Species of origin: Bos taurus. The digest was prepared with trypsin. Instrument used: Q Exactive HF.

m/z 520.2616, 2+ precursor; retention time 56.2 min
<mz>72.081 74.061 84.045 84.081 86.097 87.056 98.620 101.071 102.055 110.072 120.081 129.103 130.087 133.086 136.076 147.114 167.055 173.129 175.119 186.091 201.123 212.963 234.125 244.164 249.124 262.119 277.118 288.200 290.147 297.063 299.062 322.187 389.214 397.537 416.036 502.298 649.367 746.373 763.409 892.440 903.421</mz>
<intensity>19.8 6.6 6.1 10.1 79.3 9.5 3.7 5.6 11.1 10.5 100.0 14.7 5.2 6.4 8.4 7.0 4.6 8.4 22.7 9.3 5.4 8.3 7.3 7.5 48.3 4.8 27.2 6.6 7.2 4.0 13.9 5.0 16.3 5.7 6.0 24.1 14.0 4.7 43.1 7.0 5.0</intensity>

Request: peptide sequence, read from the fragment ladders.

Precursor neutral mass is 1038.509 Da (m/z 520.2616, charge state 2+).

y-ion ladder, read starting at the C-terminus, from H2O plus a proton (19.018):
y1 175.119: +156.101 = R
y2 290.147: +115.028 = D
y3 389.214: +99.067 = V
y4 502.298: +113.084 = L/I
y5 649.367: +147.069 = F
y6 763.409: +114.042 = N
From the final y ion to the whole peptide (MH+): 276.11 = a mass that would fit E + F

These steps get as far as <gap 276.11>NFLVDR, leaving the gaps open. Any L could be I.

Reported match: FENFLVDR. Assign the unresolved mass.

- FE: calculated 276.111, observed 276.11
Calculated mass 1038.513 Da; observed 1038.509 Da.

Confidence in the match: 0.99
Peaks accounted for:
72.081,V immonium
84.045,E-H2O immonium
86.097,L/I immonium
87.056,N immonium
102.055,E immonium
120.081,F immonium
175.119,y1
234.125,int. NF-CO
249.124,a2
262.119,int. NF
277.118,b2
290.147,y2
389.214,y3
502.298,y4
649.367,y5
763.409,y6